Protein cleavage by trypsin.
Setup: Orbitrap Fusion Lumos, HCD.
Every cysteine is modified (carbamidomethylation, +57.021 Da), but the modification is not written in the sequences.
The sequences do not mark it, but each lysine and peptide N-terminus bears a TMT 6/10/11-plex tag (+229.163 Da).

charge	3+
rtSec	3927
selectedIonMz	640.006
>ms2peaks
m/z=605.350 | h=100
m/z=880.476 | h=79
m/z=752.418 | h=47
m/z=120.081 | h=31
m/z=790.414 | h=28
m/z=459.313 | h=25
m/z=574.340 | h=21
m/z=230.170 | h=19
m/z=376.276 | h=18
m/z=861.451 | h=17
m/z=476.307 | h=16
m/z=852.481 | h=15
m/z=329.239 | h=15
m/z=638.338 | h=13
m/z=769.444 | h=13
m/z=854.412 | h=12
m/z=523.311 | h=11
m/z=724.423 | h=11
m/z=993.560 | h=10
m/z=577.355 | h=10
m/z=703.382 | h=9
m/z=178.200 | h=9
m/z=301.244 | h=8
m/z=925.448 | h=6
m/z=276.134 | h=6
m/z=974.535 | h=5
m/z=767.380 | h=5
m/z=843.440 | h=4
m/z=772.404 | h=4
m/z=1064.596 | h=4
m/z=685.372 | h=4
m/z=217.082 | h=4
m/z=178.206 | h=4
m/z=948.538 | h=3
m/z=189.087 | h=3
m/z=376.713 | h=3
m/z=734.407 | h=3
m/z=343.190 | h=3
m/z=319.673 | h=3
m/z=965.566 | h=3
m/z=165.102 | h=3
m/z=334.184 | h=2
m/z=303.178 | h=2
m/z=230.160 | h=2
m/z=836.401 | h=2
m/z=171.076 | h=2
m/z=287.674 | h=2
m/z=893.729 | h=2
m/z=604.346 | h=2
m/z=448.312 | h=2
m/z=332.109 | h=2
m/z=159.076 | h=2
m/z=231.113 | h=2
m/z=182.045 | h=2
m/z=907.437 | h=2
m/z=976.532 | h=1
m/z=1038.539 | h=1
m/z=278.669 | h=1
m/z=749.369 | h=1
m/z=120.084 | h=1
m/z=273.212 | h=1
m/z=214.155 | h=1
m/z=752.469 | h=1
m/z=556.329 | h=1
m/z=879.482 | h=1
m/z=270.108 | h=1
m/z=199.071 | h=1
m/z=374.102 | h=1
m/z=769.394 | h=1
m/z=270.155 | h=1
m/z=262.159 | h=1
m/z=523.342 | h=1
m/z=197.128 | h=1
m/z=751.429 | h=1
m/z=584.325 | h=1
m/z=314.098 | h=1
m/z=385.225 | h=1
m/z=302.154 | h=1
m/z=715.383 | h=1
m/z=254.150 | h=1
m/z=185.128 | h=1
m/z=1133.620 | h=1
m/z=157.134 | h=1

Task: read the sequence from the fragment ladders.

For the precursor at m/z 640.006 in charge state 3+, the neutral mass is 1916.996 Da.

Start at 19.018 (water plus a proton) and follow the y series from the C-terminus:
y1 376.276: +357.258 = K(+229.16)
y2 523.311: +147.035 = M(+15.99)
y3 638.338: +115.027 = D
y4 767.380: +129.042 = E
y5 854.412: +87.032 = S
y6 925.448: +71.036 = A
y7 1038.539: +113.091 = L/I
Beyond the last y ion, up to the whole peptide (MH+): 879.46 = residues not identified by this step

Take a proton (1.007) as the start and read the b series from the N-terminus:
b1 329.239: +328.232 = V with the terminal +229.16
b2 476.307: +147.068 = F
b3 605.350: +129.043 = E
b4 752.418: +147.068 = F
b5 880.476: +128.058 = Q
b6 993.560: +113.084 = L/I
b7 1064.596: +71.036 = A

Result: VFEFQLASEDM(ox)K, 1916.996 Da (calculated). These steps cannot tell L from I.

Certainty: 0.99
Assignments: 120.081 -> immonium F; 157.134 -> internal LA-CO; 159.076 -> internal AS; 185.128 -> internal LA; 189.087 -> internal SE-CO; 199.071 -> internal SE-H2O; 217.082 -> internal SE; 230.160 -> y2-CH4SO^2; 230.170 -> intact tag; 262.159 -> y2^2; 276.134 -> internal FQ; 287.674 -> y3-CH4SO^2; 301.244 -> a1; 314.098 -> internal SED-H2O; 319.673 -> y3^2; 329.239 -> b1; 332.109 -> internal SED; 376.276 -> y1; 448.312 -> a2; 459.313 -> y2-CH4SO; 476.307 -> b2; 523.311 -> y2; 574.340 -> y3-CH4SO; 577.355 -> a3; 605.350 -> b3; 638.338 -> y3; 703.382 -> y4-CH4SO; 724.423 -> a4; 734.407 -> b4-H2O; 749.369 -> y4-H2O; 752.418 -> b4; 767.380 -> y4; 790.414 -> y5-CH4SO; 836.401 -> y5-H2O; 852.481 -> a5; 854.412 -> y5; 861.451 -> y6-CH4SO; 880.476 -> b5; 907.437 -> y6-H2O; 925.448 -> y6; 965.566 -> a6; 974.535 -> y7-CH4SO; 976.532 -> b6-NH3; 993.560 -> b6; 1038.539 -> y7; 1064.596 -> b7; 1133.620 -> b8-H2O